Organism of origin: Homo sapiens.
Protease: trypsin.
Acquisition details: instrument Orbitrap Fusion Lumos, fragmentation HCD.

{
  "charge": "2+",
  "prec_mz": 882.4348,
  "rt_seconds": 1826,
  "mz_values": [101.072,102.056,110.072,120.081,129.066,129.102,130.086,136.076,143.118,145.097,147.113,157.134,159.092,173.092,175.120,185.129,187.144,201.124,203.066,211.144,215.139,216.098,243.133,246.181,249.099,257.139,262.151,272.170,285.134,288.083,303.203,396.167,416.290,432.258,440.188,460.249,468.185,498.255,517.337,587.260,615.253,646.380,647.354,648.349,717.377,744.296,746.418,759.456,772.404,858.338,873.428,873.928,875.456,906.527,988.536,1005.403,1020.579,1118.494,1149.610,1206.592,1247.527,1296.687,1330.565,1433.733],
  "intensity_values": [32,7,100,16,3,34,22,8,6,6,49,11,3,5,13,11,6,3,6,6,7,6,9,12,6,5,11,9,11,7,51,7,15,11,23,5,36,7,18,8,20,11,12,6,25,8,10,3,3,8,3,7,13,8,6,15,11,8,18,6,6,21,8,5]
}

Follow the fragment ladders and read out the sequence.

The precursor m/z of 882.4348 at charge 2+ translates to a neutral mass of 1762.855 Da.

y ladder from the C-terminus, baseline water + proton = 19.018:
y1 147.113: +128.095 = K
y2 246.181: +99.068 = V
y3 303.203: +57.022 = G
y4 416.290: +113.087 = L/I
y5 517.337: +101.047 = T
y6 646.380: +129.043 = E
y7 759.456: +113.076 = L/I
y8 906.527: +147.071 = F
y9 1020.579: +114.052 = N
y10 1149.610: +129.031 = E
y11 1296.687: +147.077 = F
y12 1433.733: +137.046 = H
MH+ exceeds the last y ion by 330.13, corresponding to unidentified residues

b ions in order from the N-terminus, measured from a proton (1.007):
b2 203.066: +202.059 = perhaps A + M, or D + S (order unknown)
b4 468.185: +265.119 = perhaps H + Q (order unknown)
b5 615.253: +147.068 = F
b6 744.296: +129.043 = E
b7 858.338: +114.042 = N
b8 1005.403: +147.065 = F
b9 1118.494: +113.091 = L/I
b10 1247.527: +129.033 = E

Given the precursor mass, the b ion at 203.066 and the y ion at 1433.733 break bonds that are 128.07 apart: Q

Result: [202.059 Da]QHFENFLETLGVK, incomplete where a mass is shown. Mass does not tell L from I, so L stands for either.

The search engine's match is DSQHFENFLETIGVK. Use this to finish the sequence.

The gap of 202.059 is DS, calculated 202.059.
Whole peptide: calculated 1762.853 Da, measured 1762.855.

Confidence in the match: 99%
Labelled peaks: imm. H 110.072 | y3 303.203 | y1 147.113 | b4 468.185 | y1-H2O 129.102 | imm. Q 101.072 | y12²⁺ 717.377 | a4 440.188 | y1-NH3 130.086 | y11 1296.687 | b5 615.253 | y10 1149.610 | y5 517.337 | imm. F 120.081 | b8 1005.403 | y4 416.290 | y2 246.181 | y9 1020.579 | y6 646.380 | int HF 285.134 | int LE 243.133 | b9 1118.494 | b6 744.296 | y8 906.527 | b7 858.338 | b11-H2O 1330.565 | a5 587.260 | imm. E 102.056 | p-NH3²⁺ 873.928 | int TI 215.139 | int SQ 216.098 | b10 1247.527 | b2 203.066 | int TI-CO 187.144 | y12 1433.733 | int HF-CO 257.139 | y7 759.456 | y13-H2O²⁺ 772.404 | p-H2O²⁺ 873.428